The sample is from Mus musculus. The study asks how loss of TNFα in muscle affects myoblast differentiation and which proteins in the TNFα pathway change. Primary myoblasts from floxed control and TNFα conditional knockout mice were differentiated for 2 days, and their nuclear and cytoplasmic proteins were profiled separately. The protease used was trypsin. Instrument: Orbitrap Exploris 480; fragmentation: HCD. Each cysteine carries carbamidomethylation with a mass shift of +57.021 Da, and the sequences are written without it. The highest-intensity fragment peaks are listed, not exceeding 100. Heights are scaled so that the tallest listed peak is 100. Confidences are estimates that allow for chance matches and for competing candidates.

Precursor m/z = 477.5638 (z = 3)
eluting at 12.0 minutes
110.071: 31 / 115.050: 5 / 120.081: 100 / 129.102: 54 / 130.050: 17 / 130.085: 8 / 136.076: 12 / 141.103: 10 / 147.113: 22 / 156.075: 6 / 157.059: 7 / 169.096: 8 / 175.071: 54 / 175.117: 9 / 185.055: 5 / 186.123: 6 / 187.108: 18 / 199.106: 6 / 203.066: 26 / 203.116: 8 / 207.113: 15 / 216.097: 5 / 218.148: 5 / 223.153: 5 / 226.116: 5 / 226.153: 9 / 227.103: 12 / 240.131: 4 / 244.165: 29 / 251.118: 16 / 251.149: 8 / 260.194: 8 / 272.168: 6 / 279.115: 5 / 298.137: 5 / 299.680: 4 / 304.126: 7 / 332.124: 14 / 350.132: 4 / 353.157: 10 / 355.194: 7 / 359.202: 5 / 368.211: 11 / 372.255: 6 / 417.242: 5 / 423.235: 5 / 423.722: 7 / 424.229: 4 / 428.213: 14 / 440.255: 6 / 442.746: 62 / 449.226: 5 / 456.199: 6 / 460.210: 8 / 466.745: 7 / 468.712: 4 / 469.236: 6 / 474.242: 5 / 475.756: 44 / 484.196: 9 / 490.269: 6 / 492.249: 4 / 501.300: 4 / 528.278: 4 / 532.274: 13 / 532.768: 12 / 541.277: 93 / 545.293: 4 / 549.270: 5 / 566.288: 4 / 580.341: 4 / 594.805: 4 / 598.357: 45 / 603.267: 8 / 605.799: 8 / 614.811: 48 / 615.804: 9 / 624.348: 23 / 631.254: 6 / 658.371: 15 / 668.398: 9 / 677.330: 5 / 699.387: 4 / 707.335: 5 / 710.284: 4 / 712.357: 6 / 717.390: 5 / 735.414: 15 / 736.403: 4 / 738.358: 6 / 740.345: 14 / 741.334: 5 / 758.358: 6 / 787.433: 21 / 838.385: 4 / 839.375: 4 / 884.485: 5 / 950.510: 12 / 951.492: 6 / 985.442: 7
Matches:
- DSFMSQHPEKPK (confidence 99%)
Modified residues: none
Formula: C62H95N17O20S
Calculated mass: 1429.6660 Da
Precursor error: +2.5 ppm
Matched intensity: 59%
Cleavages seen: 9 of 11
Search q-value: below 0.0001
Protein match: Platelet-derived growth factor receptor alpha (Pdgfra, P26618)
Location: 691-702
Measured neutral mass: 1429.670 Da
Matched peaks: immonium F (120.081) | y9 2+ (541.277) | y1-H2O (129.102) | a2 (175.071) | y10 2+ (614.811) | y5 (598.357) | y8 2+ (475.756) | immonium H (110.071) | y2 (244.165) | b2 (203.066) | y1 (147.113) | y6 (735.414) | b3-H2O (332.124) | y9-H2O 2+ (532.274) | y8 (950.510) | y9-NH3 2+ (532.768) | PE internal (227.103) | y6 2+ (368.211) | SQH internal (353.157) | MSQH internal (484.196) | y2-H2O (226.153) | y1-NH3 (130.085) | y10-H2O 2+ (605.799) | PEK internal (355.194) | y8-H2O 2+ (466.745) | y7-NH3 2+ (423.722) | y3 (372.255) | PE-CO internal (199.106) | FM internal (279.115) | y6-H2O 2+ (359.202) | y7-H2O 2+ (423.235) | SQ internal (216.097) | b2-H2O (185.055) | y4 (501.300) | y5-H2O (580.341) | y5 2+ (299.680) | b3 (350.132)